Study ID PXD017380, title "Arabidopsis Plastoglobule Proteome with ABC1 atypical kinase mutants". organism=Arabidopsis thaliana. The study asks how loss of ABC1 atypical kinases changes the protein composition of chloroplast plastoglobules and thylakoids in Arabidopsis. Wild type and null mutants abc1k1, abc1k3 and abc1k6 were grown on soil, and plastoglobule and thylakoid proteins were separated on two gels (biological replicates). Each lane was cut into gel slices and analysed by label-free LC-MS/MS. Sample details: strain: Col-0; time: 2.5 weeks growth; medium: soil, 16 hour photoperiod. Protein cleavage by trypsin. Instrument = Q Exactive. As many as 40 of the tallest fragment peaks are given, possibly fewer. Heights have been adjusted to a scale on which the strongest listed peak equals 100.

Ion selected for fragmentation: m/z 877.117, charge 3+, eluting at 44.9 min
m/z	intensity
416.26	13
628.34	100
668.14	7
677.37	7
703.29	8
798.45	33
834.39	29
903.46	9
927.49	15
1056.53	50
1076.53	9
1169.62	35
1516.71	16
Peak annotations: 416.26 (y3 +QLR), 628.34 (y5 +PD), 798.45 (y7 +AV), 927.49 (y8 +E), 1056.53 (y9 +E), 1169.62 (y10 +I), 834.39 (b7), 1076.53 (b9 +LE), 703.29 (b6-H2O)
Putative peptide: EEYLEGLLESPTVIEEAVPDQLR (confidence 0.90)
Formula: C116H185N27O42
Share of listed intensity explained: 88%
Bond coverage: 8 of 22
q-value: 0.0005
Observed mass: 2628.329 Da
Order not shown by the fragments: E1-L7, L8-E9, S10-V13, A17-V18, P19-D20, Q21-R23